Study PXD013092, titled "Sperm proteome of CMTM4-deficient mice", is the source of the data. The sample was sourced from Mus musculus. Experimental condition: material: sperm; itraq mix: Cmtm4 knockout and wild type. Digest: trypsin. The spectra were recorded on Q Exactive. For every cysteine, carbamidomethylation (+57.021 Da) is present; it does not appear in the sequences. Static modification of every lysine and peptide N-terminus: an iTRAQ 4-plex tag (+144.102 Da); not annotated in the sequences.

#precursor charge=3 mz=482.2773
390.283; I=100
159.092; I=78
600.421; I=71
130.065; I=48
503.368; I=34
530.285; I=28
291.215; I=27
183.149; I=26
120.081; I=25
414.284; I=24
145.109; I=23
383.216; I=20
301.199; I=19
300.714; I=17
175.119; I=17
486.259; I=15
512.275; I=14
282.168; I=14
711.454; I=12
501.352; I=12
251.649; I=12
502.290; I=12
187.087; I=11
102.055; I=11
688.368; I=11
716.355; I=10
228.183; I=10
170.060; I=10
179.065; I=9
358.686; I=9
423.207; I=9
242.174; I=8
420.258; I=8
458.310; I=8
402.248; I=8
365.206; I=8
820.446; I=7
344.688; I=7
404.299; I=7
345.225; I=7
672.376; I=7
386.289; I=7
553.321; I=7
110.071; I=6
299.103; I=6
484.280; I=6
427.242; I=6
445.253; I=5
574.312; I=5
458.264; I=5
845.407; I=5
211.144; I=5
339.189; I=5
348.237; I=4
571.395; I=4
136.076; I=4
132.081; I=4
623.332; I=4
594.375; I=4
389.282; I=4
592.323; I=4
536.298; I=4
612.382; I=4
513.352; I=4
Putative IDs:
* HTFWEPIKV 99%
Share of listed intensity explained: 58%
Order not fixed by the main ion series: K8-V9
Marked peaks:
y2: 390.283
Imm-W: 159.092
y4: 600.421
y3: 503.368
b3: 530.285
int. PI-CO: 183.149
Imm-F: 120.081
cleaved tag: 145.109
b2: 383.216
y4++: 300.714
b3-H2O: 512.275
b1: 282.168
y5-H2O: 711.454
a3: 502.290
Imm-E: 102.055
b4++: 358.686
b5++: 423.207
b2-H2O: 365.206
int. IK: 386.289
Imm-H: 110.071
b5: 845.407
int. PI: 211.144
int. EPIK: 612.382